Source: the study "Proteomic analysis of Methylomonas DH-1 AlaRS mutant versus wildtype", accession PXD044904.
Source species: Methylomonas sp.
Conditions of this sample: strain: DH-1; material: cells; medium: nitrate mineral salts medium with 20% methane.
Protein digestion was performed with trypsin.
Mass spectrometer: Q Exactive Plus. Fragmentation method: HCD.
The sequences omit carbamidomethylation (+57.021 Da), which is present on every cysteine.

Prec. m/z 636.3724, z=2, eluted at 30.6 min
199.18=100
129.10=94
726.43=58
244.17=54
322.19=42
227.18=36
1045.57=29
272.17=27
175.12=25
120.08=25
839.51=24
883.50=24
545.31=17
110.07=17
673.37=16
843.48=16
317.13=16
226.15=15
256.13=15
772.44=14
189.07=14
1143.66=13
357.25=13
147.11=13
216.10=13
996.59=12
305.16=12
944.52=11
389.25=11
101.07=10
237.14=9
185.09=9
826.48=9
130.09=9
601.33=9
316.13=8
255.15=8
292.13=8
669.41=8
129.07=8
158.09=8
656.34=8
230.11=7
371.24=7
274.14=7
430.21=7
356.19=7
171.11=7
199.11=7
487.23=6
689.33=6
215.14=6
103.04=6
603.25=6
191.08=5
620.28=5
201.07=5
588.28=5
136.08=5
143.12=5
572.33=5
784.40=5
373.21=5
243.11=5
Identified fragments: 147.11 is y1 | 244.17 is y2 | 357.25 is y3 | 545.31 is y5 | 673.37 is y6 | 772.44 is y7 | 843.48 is y8 | 944.52 is y9 | 1045.57 is y10 | 227.18 is b2 | 129.10 is y1-H2O | 130.09 is y1-NH3 | 226.15 is y2-H2O | 656.34 is y6-NH3 | 199.18 is a2 | 256.13 is internal TTA-H2O | 274.14 is internal TTA | 317.13 is internal QGM | 356.19 is internal AVQG | 430.21 is internal QGML | 101.07 is imm. Q
Interpretation: IITTAVQGMLPK (confidence 0.99)
PTMs: none
Molecular formula: C57H102N14O16S
Theoretical neutral mass: 1270.7319 Da
Precursor mass error: -1.3 ppm
Explained intensity: 50%
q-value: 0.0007
Measured neutral mass: 1270.730 Da
Stretches of unproven order: G8-M9